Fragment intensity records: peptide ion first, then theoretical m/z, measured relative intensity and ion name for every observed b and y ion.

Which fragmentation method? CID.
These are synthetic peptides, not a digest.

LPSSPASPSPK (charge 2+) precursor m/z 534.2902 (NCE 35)
211.14/90 "b2"
244.17/30 "y2"
298.18/30 "b3"
342.19/190 "y7++"
385.21/90 "b4"
385.71/50 "y8++"
428.25/50 "y4"
429.22/10 "y9++"
477.75/999 "y10++"
482.26/10 "b5"
515.28/60 "y5"
586.32/40 "y6"
640.33/20 "b7"
683.37/360 "y7"
770.40/100 "y8"
824.41/30 "b9"
857.44/300 "y9"
921.47/20 "b10"
954.49/40 "y10"

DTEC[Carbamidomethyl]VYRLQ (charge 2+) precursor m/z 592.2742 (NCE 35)
217.08/40 "b2"
260.16/310 "y2"
290.17/30 "y4++"
346.12/50 "b3"
416.26/709 "y3"
419.72/40 "y6++"
462.70/60 "b7++"
484.24/240 "y7++"
506.16/140 "b4"
519.24/70 "b8++"
534.76/50 "y8++"
579.32/999 "y4"
605.22/250 "b5"
678.39/330 "y5"
768.29/350 "b6"
838.42/360 "y6"
924.39/699 "b7"
967.47/70 "y7"
1037.47/480 "b8"

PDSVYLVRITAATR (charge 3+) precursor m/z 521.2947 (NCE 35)
213.09/100 "b2"
300.12/50 "b3"
394.74/30 "y7++"
399.19/20 "b4"
418.24/30 "y4"
444.27/110 "y8++"
465.76/50 "b8++"
500.82/160 "y9++"
572.82/10 "b10++"
582.35/450 "y10++"
631.88/90 "y11++"
632.37/110 "y6"
675.33/999 "b6"
732.91/639 "y13++"

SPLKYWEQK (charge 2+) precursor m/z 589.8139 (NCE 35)
185.09/40 "b2"
275.17/250 "y2"
295.17/10 "b5++"
298.18/220 "b3"
377.18/30 "y5++"
404.21/80 "y3"
426.27/190 "b4"
441.23/90 "y6++"
452.73/30 "b7++"
497.77/500 "y7++"
516.76/70 "b8++"
546.30/500 "y8++"
753.36/999 "y5"
775.41/130 "b6"
881.45/539 "y6"
904.46/649 "b7"
994.54/160 "y7"
1032.51/180 "b8"
1091.59/10 "y8"